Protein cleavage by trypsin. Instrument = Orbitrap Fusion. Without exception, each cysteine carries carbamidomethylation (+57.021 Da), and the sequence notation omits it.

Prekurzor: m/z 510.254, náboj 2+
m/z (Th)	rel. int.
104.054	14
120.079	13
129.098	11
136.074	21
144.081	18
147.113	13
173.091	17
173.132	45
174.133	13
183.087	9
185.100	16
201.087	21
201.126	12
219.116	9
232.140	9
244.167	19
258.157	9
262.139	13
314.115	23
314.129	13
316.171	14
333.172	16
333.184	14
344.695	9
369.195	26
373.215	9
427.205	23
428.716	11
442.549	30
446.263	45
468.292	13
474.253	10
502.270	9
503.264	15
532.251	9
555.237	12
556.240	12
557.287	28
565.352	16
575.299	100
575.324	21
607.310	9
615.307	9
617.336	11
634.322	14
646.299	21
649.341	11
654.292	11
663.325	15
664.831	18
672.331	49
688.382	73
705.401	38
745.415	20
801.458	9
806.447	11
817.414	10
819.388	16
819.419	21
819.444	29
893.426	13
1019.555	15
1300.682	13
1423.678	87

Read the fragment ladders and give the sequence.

For precursor m/z 510.254 and charge 2+: neutral mass 1018.493 Da.

y ions read from the C-terminal end; the starting point is water plus a proton (19.018):
y1 147.113: +128.095 = K
y2 262.139: +115.026 = D
y3 333.172: +71.033 = A
y4 446.263: +113.091 = L/I
y5 575.299: +129.036 = E
y6 688.382: +113.083 = L/I
y7 819.419: +131.037 = M
Gap from the last y ion to MH+: 200.08 = a gap (could be A + E, in either order)

Together the steps give (200.08 Da)MLELADK, with each open stretch written as its mass. L = Leu or Ile.

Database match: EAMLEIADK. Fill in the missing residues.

200.08 Da is EA, whose residues add up to 200.080.
Whole peptide: calculated 1018.500 Da, measured 1018.493.

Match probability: 0.99
Ions assigned: imm M 104.054, y1 147.113, a2 173.091, b2 201.087, y2 262.139, b3-H2O 314.115, y3 333.172, y6²⁺ 344.695, b4-H2O 427.205, y4 446.263, b5-H2O 556.240, y5-H2O 557.287, y5 575.299, y6 688.382, y7 819.419